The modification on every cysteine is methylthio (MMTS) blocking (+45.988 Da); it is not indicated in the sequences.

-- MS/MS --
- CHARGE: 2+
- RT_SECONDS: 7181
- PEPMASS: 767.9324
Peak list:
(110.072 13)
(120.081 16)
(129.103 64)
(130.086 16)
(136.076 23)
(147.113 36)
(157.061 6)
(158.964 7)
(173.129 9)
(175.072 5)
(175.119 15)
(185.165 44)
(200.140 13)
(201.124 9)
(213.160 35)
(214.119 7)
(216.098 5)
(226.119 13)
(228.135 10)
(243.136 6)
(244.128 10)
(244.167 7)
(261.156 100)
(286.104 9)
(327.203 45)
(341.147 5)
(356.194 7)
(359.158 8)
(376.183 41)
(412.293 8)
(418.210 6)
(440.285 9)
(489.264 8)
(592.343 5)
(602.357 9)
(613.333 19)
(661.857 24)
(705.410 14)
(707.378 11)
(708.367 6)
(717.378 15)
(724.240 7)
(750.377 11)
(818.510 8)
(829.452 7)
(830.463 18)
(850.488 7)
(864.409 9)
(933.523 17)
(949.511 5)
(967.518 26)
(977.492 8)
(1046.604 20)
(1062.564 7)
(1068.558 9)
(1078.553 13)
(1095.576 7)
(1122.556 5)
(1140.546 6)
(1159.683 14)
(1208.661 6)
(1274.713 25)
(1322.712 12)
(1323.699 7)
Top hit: LVNLQHLDLLN[+0.9840]NK
Assignment confidence: high
Not ruled out: none in contention
Modifications: deamidation on N11; Mass error: -0.8 ppm; Explained intensity: 72%; Bonds covered: 11 of 12; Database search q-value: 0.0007; Species: Homo sapiens; Residues the ladder does not order: L1-V2
Ion assignments: 110.07 H immonium, 129.10 y1-H2O, 130.09 y1-NH3, 147.11 y1, 185.17 a2, 200.14 internal-NL-CO, 213.16 b2, 214.12 internal-VN, 228.14 internal-NL, 244.13 y2-NH3, 261.16 y2, 327.20 b3, 356.19 internal-NLQ, 359.16 y3-NH3, 376.18 y3, 412.29 a4, 440.29 b4, 489.26 y4, 602.36 y5, 661.86 y11²⁺, 705.41 b6, 717.38 y6, 830.46 y7, 933.52 b8, 949.51 y8-H2O, 967.52 y8, 1046.60 b9, 1078.55 y9-NH3, 1095.58 y9, 1159.68 b10, 1208.66 y10, 1274.71 b11, 1322.71 y11

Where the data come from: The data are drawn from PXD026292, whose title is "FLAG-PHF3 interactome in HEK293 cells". Sample organism: Homo sapiens. Sample details: strain: HEK293T; material: cells (anti-FLAG immunoprecipitate); time: 48 h after transfection. Proteins were cut into peptides with trypsin. MS/MS on Q Exactive, fragmentation by HCD.